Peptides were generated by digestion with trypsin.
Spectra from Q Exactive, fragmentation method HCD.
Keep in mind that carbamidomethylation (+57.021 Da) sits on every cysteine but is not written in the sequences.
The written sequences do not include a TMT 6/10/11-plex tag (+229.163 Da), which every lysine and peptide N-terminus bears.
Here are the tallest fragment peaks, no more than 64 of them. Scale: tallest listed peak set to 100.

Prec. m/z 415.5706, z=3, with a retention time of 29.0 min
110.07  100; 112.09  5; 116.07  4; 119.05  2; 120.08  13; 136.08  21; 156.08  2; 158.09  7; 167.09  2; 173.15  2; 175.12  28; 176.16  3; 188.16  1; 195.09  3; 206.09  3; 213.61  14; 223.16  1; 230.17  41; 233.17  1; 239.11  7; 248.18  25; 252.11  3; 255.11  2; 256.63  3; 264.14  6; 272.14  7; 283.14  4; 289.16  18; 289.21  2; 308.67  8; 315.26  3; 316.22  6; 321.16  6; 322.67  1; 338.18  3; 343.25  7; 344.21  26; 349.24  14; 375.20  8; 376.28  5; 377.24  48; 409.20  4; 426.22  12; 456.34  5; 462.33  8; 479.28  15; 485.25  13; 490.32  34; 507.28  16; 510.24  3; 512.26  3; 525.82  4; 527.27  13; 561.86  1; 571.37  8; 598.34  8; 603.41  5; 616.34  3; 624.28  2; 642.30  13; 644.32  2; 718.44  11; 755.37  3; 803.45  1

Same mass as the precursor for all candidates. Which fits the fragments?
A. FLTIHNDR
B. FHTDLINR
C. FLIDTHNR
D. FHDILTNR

Pick C, FLIDTHNR. How many b and y ions match? 4 for A, 3 for B, 11 for C and 3 for D.

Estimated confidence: 99%
Annotation:
immonium H	110.07
b1	377.24
intact tag	230.17
b2	490.32
y1	175.12
y2	289.16
a1	349.24
y3^2+	213.61
immonium F	120.08
y4	527.27
y5	642.30
y3	426.22
b4	718.44
a2	462.33
y1-NH3	158.09
y2-NH3	272.14
int TH	239.11
y4^2+	264.14
immonium R-NH3	112.09
b3	603.41
y3-NH3	409.20
y4-NH3	510.24
int HN	252.11
y5-H2O	624.28